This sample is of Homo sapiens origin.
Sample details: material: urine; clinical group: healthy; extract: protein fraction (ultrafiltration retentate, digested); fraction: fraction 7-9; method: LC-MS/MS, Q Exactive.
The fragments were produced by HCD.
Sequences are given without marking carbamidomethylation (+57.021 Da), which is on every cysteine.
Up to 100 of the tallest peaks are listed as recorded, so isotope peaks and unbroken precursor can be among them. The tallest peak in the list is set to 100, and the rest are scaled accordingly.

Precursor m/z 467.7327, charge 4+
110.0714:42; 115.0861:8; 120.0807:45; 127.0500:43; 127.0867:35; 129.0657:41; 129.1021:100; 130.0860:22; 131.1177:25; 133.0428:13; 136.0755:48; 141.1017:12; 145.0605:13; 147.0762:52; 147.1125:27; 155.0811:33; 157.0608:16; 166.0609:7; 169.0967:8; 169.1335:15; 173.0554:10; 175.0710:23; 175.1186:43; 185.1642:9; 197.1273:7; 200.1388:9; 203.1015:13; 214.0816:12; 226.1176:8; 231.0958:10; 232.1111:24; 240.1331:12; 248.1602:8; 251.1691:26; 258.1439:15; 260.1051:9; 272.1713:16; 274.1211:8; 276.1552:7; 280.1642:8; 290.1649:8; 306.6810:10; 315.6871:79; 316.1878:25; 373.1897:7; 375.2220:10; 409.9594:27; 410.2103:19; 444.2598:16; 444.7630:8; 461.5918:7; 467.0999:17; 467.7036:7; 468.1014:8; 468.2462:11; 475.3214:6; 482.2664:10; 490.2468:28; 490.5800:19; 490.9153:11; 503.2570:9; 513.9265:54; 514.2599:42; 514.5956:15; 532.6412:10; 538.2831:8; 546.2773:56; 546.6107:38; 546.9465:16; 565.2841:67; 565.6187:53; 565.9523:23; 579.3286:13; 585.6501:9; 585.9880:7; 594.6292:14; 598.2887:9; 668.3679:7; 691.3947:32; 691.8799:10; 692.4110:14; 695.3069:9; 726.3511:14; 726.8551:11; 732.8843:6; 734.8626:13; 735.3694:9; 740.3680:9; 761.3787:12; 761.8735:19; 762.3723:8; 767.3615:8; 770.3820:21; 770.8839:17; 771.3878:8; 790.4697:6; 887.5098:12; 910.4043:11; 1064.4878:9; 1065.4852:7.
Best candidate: SSGPAGSYRPYDEGLRR, secure, 99%
Molecular formula: C79H122N26O27
Precursor mass error: +2.4 ppm
Explained intensity: 49%
Protein's organism: Homo sapiens
Residues whose order the peaks leave open: G6-R9, P10-D12, G14-R16
Assignments: {"175.12": "y1", "251.17": "y4++", "315.69": "y5++", "503.26": "y8++", "734.86": "y12++", "490.25": "y12+++", "770.38": "y13++", "513.93": "y13+++", "546.28": "y14+++", "409.96": "y14++++", "565.28": "y15+++", "175.07": "b2", "306.68": "y5-H2O++", "726.35": "y12-NH3++", "761.38": "y13-H2O++", "761.87": "y13-NH3++", "157.06": "b2-H2O", "214.08": "b3-H2O", "147.08": "a2", "226.12": "int(GPA)", "136.08": "Imm-Y", "316.19": "y5++ isotope", "410.21": "y14++++ isotope", "490.58": "y12+++ isotope", "490.92": "y12+++ 2nd isotope", "514.26": "y13+++ isotope", "514.60": "y13+++ 2nd isotope", "546.61": "y14+++ isotope", "546.95": "y14+++ 2nd isotope", "565.62": "y15+++ isotope", "565.95": "y15+++ 2nd isotope", "726.86": "y12-NH3++ isotope", "735.37": "y12++ isotope", "762.37": "y13-NH3++ isotope", "770.88": "y13++ isotope", "771.39": "y13++ 2nd isotope"}